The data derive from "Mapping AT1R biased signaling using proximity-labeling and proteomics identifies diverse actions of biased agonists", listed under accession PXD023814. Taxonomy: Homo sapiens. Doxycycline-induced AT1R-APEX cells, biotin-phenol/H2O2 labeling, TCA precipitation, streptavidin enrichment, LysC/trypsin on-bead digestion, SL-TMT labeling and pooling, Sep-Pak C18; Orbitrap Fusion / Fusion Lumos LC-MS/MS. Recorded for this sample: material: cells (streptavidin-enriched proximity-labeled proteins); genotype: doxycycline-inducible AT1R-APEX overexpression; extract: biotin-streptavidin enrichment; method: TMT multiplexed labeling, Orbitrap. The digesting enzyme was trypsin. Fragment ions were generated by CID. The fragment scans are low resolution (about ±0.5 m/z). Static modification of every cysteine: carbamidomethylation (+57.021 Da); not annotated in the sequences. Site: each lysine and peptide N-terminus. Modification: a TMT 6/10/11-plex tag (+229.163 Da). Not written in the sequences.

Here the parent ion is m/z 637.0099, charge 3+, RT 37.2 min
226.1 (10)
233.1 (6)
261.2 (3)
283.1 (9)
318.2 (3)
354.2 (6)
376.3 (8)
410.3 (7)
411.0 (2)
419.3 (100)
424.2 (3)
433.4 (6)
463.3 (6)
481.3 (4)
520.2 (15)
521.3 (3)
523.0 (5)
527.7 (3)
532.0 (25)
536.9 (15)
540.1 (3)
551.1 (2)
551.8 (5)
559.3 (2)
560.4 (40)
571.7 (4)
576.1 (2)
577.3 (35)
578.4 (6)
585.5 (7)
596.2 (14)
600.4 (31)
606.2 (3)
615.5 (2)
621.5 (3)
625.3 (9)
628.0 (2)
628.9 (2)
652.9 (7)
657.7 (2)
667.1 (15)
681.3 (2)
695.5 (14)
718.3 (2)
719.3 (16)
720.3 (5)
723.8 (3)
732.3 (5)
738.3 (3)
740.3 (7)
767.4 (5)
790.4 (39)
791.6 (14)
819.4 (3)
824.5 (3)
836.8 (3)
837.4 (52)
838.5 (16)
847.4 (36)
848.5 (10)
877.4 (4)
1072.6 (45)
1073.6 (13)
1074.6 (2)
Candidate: MNMLAGPQPYGGSK
ID confidence: secure, 99%
Modifications: only the fixed ones | Formula: C78[13C]8H139N19[15N]2O23S2 | Calculated monoisotopic mass: 1908.0003 Da | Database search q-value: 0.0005 | Species: Homo sapiens | Neutral mass: 1908.008 Da
Matched peaks:
m/z 376.3: y1
m/z 419.3: y6^2
m/z 463.3: y2
m/z 520.2: y3
m/z 521.3: y3 M+1
m/z 532.0: y8^2
m/z 536.9: b8^2
m/z 559.3: y4-H2O
m/z 560.4: y9^2
m/z 577.3: y4
m/z 578.4: y4 M+1
m/z 596.2: y10^2
m/z 606.2: b3
m/z 667.1: b10^2
m/z 695.5: b11^2
m/z 719.3: b4
m/z 720.3: b4 M+1
m/z 723.8: b12^2
m/z 740.3: y5
m/z 767.4: b13^2
m/z 790.4: b5
m/z 791.6: b5 M+1
m/z 837.4: y6
m/z 838.5: y6 M+1
m/z 847.4: b6
m/z 848.5: b6 M+1
m/z 1072.6: b8
m/z 1073.6: b8 M+1